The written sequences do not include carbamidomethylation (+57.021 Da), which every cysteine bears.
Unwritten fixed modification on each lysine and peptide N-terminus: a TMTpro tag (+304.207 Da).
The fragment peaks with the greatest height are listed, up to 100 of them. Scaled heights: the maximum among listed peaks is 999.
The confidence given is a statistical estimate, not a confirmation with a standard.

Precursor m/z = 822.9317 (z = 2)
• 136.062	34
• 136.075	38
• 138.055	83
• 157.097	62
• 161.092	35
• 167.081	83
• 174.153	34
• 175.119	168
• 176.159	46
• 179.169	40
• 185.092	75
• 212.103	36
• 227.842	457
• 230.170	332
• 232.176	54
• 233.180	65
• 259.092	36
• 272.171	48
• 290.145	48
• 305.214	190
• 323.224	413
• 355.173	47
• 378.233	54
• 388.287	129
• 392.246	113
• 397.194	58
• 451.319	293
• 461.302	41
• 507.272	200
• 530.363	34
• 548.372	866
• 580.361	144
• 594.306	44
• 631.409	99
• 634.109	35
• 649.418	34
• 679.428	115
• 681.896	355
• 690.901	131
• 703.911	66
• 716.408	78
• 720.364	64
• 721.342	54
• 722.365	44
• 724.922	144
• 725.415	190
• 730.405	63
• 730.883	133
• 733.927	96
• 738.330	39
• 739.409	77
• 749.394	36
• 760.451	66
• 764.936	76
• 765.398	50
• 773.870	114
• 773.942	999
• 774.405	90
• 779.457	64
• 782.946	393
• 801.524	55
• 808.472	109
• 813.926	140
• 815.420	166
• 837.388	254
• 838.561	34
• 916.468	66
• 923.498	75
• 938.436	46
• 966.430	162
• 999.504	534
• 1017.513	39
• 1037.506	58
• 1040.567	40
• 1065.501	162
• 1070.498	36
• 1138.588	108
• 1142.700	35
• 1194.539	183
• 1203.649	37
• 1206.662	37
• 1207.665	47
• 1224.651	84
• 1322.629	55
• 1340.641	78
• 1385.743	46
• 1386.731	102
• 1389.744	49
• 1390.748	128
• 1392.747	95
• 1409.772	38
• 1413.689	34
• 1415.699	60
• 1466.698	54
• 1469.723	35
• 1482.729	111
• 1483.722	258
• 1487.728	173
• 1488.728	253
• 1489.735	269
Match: SDSQDEVEK (99%)
Modified residues: only the fixed ones; Formula: C56[13C]14H115N13[15N]4O27; Intensity explained: 20%; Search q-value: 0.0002; Neutral mass: 1643.849 Da; Residues whose order the peaks leave open: none
Peak labels: 305.214: whole tag, 392.246: b1, 451.319: y1, 507.272: b2, 580.361: y2, 594.306: b3, 679.428: y3, 722.365: b4, 808.472: y4, 813.926: precursor-H2O(2+), 837.388: b5, 923.498: y5, 938.436: a6, 966.430: b6, 1037.506: a7, 1065.501: b7, 1138.588: y7, 1194.539: b8

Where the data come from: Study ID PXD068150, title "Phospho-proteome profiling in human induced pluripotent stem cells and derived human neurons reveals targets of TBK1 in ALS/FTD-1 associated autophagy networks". Sampled organism(s): Homo sapiens. Sample conditions: method: TMTpro 18-plex, Orbitrap HCD MS2. Protein digestion was performed with trypsin. Peptide fragmentation: HCD.